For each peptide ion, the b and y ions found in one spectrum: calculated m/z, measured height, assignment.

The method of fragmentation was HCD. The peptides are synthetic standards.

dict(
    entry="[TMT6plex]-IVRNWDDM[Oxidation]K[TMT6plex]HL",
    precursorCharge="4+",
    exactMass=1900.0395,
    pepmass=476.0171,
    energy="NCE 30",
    peaks=[(544.97,100,"b9³⁺"),(564.80,100,"b7²⁺"),(507.29,67,"b6²⁺"),(269.16,39,"y2"),(590.66,33,"b10³⁺"),(387.23,22,"y4²⁺"),(444.74,17,"y5²⁺"),(132.10,11,"y1"),(299.72,11,"b3²⁺"),(343.25,6,"b1"),(502.26,6,"y6²⁺")]
)

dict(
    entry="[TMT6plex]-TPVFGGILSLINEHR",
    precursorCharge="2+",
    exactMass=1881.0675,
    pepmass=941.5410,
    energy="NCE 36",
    peaks=[(331.22,100,"b1"),(312.18,41,"y2"),(175.12,34,"y1"),(1551.86,24,"y14"),(527.34,18,"b3"),(1208.67,18,"y11"),(1355.74,15,"y12"),(981.55,12,"y8"),(868.46,11,"y7"),(674.41,10,"b4"),(788.45,9,"b6"),(901.53,9,"b7"),(555.26,7,"y4"),(668.35,7,"y5"),(1151.65,7,"y10"),(1101.65,6,"b9"),(781.43,5,"y6"),(1014.62,5,"b8"),(731.43,4,"b5"),(776.44,4,"y14²⁺"),(441.22,3,"y3"),(1094.63,3,"y9"),(1214.73,3,"b10"),(428.27,2,"b2"),(678.38,2,"y12²⁺"),(854.49,2,"b14²⁺"),(1327.82,2,"b11"),(1454.81,2,"y13"),(1441.86,1,"b12")]
)

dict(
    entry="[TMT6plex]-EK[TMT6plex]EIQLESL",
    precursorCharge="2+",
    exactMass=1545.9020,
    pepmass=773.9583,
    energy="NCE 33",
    peaks=[(664.89,100,"b7²⁺"),(543.83,74,"b5²⁺"),(600.37,48,"b6²⁺"),(708.41,37,"b8²⁺"),(479.80,17,"b4²⁺"),(219.13,8,"y2"),(359.21,5,"b1"),(845.51,5,"b3"),(1086.66,5,"b5"),(958.60,4,"b4"),(132.10,3,"y1"),(1199.74,2,"b6"),(348.18,1,"y3"),(461.26,1,"y4"),(589.32,1,"y5"),(716.47,1,"b2"),(1188.70,1,"y8"),(1328.78,1,"b7")]
)